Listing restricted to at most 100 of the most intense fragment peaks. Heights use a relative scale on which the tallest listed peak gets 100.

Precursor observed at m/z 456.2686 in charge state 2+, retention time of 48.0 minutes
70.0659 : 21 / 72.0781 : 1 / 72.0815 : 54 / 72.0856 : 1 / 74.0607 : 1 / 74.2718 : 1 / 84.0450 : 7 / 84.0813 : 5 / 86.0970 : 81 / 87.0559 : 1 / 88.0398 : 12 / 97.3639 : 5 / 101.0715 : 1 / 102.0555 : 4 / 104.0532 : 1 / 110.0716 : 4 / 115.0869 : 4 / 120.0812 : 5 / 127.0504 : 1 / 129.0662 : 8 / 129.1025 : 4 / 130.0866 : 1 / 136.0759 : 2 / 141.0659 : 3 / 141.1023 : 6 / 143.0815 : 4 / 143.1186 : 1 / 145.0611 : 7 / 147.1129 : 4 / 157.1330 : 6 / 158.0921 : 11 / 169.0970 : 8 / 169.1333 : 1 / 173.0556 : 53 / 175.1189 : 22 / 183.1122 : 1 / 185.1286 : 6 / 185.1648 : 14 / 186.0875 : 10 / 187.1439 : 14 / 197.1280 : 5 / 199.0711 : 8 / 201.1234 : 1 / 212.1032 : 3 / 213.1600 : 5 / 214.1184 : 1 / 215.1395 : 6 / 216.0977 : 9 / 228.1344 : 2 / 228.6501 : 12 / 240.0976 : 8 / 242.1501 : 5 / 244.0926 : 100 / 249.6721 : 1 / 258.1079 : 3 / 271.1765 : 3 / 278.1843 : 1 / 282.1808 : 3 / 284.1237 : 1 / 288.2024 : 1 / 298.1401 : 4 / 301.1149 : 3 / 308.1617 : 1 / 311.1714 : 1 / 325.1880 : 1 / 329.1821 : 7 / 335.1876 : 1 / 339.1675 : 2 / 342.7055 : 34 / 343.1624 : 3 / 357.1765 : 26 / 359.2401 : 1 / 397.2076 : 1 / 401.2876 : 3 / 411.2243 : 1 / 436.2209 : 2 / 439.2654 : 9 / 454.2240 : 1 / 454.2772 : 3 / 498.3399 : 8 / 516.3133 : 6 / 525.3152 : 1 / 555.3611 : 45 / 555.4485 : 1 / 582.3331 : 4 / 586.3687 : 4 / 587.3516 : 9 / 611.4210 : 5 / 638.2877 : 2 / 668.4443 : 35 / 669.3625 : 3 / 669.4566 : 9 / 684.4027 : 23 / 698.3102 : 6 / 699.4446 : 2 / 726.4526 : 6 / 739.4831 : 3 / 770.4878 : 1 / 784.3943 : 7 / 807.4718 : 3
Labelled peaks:
70.0659	Imm-P
72.0815	Imm-V
86.0970	Imm-L/I
88.0398	a1
101.0715	int. GA-CO
129.0662	int. GA
141.1023	int. PA-CO
145.0611	a2
157.1330	int. AL-CO
158.0921	y1-NH3
169.0970	int. PA
169.1333	int. VP-CO
173.0556	b2
175.1189	y1
185.1286	int. AL
185.1648	int. LV-CO
197.1280	int. VP
213.1600	int. LV
216.0977	a3
228.6501	y4(2+)
242.1501	int. GAL
244.0926	b3
271.1765	y2-NH3
278.1843	y5(2+)
282.1808	int. PAL
288.2024	y2
329.1821	a4
339.1675	b4-H2O
357.1765	b4
359.2401	y3
439.2654	y4-NH3
555.3611	y5
668.4443	y6
739.4831	y7
Suggested sequence: DGALVPALR, 99%
Modifications: none | Precursor error: -1.1 ppm | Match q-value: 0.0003 | From protein: Malate synthase G (glcB, A1B9C3) | Residues: 193-201 | Species: Paracoccus denitrificans | Precursor neutral mass: 910.523 Da
Another precursor seems to contribute: NADLPIIR/2 at m/z 456.27, with b2 186.0875, b3 301.1149, y3 401.2876, y4 498.3399, y5 611.4210, y6 726.4526

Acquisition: The sample under study is from Paracoccus denitrificans SD1. The sample: material: cells. The digest was prepared with trypsin. Acquired on Orbitrap Exploris 480 with HCD.